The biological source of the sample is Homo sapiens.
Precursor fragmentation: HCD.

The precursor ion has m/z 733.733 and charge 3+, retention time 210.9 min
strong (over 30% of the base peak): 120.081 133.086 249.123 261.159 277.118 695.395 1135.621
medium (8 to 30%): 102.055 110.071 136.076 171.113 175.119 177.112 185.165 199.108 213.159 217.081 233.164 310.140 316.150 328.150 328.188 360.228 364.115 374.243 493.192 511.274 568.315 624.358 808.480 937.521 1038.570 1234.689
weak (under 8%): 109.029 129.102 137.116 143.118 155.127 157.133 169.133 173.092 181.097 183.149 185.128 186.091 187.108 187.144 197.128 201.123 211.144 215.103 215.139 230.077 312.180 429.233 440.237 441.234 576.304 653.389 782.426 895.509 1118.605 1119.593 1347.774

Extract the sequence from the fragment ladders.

For precursor m/z 733.733 and charge 3+: neutral mass 2198.177 Da.

With water plus a proton (19.018) as the starting point, the y ladder from the C-terminus reads:
y1 175.119: +156.101 = R
y2 312.180: +137.061 = H
y3 440.237: +128.057 = Q
y4 511.274: +71.037 = A
y5 624.358: +113.084 = L/I
y6 695.395: +71.037 = A
y7 808.480: +113.085 = L/I
y8 937.521: +129.041 = E
y9 1038.570: +101.049 = T
y10 1135.621: +97.051 = P
y11 1234.689: +99.068 = V
y12 1347.774: +113.085 = L/I
Remaining mass between the last y ion and MH+: 851.41 = an open gap

The b series goes from the N-terminus, and its starting value is a proton (1.007):
b2 277.118: +276.111 = a gap that could be E + F
b4 493.192: +216.074 = a gap that could be D + T, or E + S

b 493.192 plus y 1347.774 differs from the neutral mass plus two protons by 359.23 = an open gap

Result: [276.111 Da][216.074 Da][359.23 Da]LVPTELALAQHR, incomplete where a mass is shown. L = Leu or Ile.

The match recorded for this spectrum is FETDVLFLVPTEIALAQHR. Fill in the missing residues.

276.111 = FE (calculated 276.111)
216.074 = TD (calculated 216.075)
359.23 = VLF (calculated 359.221)
Peptide mass: 2198.174 Da (calculated).

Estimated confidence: high, 99%
Peak labels: 1135.621 = y10+, 120.081 = imm(F), 261.159 = int LF, 249.123 = a2+, 277.118 = b2+, 695.395 = y6+, 233.164 = int LF-CO, 568.315 = y10++, 808.480 = y7+, 624.358 = y5+, 175.119 = y1+, 511.274 = y4+, 374.243 = int LFL, 316.150 = int TDV, 937.521 = y8+, 1038.570 = y9+, 328.150 = int PTE, 217.081 = int TD, 1234.689 = y11+, 310.140 = int PTE-H2O, 171.113 = int PT-CO, 360.228 = int VLF, 110.071 = imm(H), 199.108 = int PT, 102.055 = imm(E), 185.165 = int VL-CO, 328.188 = int DVL, 493.192 = b4+, 213.159 = int VL, 1118.605 = y10-NH3+, 197.128 = int VP, 215.103 = int DV, 181.097 = int PT-H2O, 440.237 = y3+, 441.234 = int PTEI, 169.133 = int VP-CO, 185.128 = int IA, 187.108 = int DV-CO, 157.133 = int IA-CO, 312.180 = y2+, 429.233 = int TDVL, 1347.774 = y12+